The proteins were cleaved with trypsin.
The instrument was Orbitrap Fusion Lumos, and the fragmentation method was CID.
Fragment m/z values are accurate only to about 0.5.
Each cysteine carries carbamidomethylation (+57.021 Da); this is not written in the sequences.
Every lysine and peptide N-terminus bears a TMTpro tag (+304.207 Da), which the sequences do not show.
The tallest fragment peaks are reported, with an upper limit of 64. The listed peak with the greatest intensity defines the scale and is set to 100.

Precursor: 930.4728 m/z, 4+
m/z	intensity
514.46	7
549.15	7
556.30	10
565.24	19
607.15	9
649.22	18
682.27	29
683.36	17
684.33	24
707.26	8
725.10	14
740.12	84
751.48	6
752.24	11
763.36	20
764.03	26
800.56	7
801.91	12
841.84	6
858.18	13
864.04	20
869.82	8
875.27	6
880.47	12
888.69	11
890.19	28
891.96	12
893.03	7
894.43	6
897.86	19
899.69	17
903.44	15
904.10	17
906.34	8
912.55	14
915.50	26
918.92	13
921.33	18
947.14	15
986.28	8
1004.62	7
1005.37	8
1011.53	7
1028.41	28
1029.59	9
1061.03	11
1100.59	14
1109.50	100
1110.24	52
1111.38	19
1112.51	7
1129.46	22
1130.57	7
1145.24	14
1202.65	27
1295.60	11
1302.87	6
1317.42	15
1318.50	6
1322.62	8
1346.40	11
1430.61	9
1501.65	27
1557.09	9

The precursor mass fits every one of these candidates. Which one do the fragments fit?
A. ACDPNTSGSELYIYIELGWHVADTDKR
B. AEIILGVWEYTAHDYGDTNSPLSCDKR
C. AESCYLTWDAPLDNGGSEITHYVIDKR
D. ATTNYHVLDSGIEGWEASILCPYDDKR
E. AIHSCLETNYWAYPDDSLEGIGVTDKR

Option: C; peptide: AESCYLTWDAPLDNGGSEITHYVIDKR. Matched b and y ions: 6 for A, 5 for B, 25 for C, 5 for D and 6 for E.

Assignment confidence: confident, 99%
Matched peaks: y2 607.15; y6²⁺ 549.15; y9²⁺ 725.10; y13²⁺ 890.19; y14²⁺ 947.14; y15²⁺ 1004.62; y16²⁺ 1061.03; y17²⁺ 1109.50; y17³⁺ 740.12; y18²⁺ 1145.24; y18³⁺ 764.03; y19²⁺ 1202.65; y20²⁺ 1295.60; y21²⁺ 1346.40; y21³⁺ 897.86; b4 752.24; b5 915.50; b6 1028.41; b7 1129.46; b9 1430.61; b10 1501.65; b10²⁺ 751.48; b25²⁺ 1557.09; b6 isotope 1029.59; b7 isotope 1130.57